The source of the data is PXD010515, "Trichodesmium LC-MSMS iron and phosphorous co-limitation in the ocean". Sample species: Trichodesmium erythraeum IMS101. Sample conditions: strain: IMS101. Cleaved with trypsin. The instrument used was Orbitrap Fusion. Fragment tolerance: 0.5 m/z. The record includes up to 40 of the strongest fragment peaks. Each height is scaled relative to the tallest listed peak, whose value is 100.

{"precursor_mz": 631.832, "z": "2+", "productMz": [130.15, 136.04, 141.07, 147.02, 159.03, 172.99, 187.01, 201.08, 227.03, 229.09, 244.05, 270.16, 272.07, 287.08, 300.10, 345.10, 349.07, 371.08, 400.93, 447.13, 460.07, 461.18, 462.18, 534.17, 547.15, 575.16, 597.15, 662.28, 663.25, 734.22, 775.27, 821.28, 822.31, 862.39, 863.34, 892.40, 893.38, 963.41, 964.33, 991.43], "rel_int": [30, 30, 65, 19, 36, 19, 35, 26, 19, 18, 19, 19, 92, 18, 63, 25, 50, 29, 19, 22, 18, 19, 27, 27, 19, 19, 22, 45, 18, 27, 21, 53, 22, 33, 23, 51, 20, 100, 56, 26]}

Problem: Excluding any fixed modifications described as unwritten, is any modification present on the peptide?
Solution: None.

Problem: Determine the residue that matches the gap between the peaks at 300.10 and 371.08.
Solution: The residue mass of alanine (A) is 71.04, which matches the gap of 70.98.

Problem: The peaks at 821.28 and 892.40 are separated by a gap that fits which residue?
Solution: The gap comes to 71.12. The residue that fits is alanine (A), residue mass 71.04.

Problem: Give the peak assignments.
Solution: 147.02 -> y1, 349.07 -> y3, 534.17 -> y5, 734.22 -> y7, 821.28 -> y8, 892.40 -> y9, 447.13 -> y9++, 963.41 -> y10, 575.16 -> y11++, 300.10 -> b2, 371.08 -> b3, 201.08 -> y2-NH3, 460.07 -> y4-NH3, 272.07 -> a2, 159.03 -> W immonium, 822.31 -> y8 isotope, 893.38 -> y9 isotope, 964.33 -> y10 isotope

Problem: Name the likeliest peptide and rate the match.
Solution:
- LWAASSLGQMAK - 0.99

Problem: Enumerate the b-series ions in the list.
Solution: b2 and b3.

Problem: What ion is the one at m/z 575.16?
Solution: The ion y11++ gives the peak at m/z 575.16; it corresponds to the last 11 residues (WAASSLGQMAK), charge 2+.